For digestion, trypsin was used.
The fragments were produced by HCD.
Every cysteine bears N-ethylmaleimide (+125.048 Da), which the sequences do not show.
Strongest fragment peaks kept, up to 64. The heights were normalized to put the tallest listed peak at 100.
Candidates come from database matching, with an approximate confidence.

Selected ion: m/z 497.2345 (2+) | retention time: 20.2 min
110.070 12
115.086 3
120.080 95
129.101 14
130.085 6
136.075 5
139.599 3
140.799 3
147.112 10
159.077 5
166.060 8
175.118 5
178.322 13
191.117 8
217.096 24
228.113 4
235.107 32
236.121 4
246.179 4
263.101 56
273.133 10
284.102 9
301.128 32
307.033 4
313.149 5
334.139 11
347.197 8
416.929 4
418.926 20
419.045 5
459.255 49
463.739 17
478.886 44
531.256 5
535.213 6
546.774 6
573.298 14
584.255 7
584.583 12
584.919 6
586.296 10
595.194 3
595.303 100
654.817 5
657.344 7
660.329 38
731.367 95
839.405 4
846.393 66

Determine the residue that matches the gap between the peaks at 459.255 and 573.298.
Delta = 114.043; match: asparagine (N) (residue mass 114.043).

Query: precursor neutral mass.
The m/z less the proton mass (1.00728), all multiplied by 2, is 992.454 Da.

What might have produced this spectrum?
FDASNPSQK (almost certain)

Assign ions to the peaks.
120.08  imm(F)
129.10  y(1)-H2O
130.09  y(1)-NH3
147.11  y(1)
159.08  internal-AS
235.11  a(2)
263.10  b(2)
313.15  internal-PSQ
334.14  b(3)
459.26  y(4)
535.21  b(5)
573.30  y(5)
660.33  y(6)
731.37  y(7)
846.39  y(8)